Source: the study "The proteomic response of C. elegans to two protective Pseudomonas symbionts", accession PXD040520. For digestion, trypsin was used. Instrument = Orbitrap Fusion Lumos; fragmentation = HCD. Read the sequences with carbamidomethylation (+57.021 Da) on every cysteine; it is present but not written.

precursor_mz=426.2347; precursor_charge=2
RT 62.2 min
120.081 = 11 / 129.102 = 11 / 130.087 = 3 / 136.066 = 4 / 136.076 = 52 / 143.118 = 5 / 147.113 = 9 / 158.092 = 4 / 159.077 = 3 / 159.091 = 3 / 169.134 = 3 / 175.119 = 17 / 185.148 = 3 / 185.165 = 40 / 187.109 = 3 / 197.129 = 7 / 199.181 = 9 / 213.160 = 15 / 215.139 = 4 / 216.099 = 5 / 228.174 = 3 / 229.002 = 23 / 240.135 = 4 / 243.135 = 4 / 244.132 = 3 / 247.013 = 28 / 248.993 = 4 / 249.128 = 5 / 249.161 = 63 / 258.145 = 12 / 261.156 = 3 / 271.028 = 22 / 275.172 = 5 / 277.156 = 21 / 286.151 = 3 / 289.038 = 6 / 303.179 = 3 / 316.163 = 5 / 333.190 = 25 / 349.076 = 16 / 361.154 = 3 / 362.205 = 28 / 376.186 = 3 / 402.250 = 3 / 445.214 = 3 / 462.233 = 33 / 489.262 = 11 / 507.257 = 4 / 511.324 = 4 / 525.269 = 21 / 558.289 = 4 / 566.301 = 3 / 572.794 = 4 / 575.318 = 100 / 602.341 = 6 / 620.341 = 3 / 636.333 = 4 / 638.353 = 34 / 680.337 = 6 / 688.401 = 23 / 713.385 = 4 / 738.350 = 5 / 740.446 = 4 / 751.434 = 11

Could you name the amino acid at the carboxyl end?
That is arginine (R).

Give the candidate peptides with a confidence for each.
YLIEGTR (0.98)

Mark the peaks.
imm. Y = 136.076; y1-NH3 = 158.092; internal-GT = 159.077; y1 = 175.119; internal-IE-CO = 215.139; internal-IE = 243.135; a2 = 249.161; b2 = 277.156; y3-NH3 = 316.163; y3 = 333.190; y4 = 462.233; b5-H2O = 558.289; y5 = 575.318; y6 = 688.401
Probable second peptide in the scan: VLLYSQK [z=2] - y1 = 147.113; b2 = 213.160; y2 = 275.172; y3 = 362.205; y4 = 525.269; y5 = 638.353; y6 = 751.434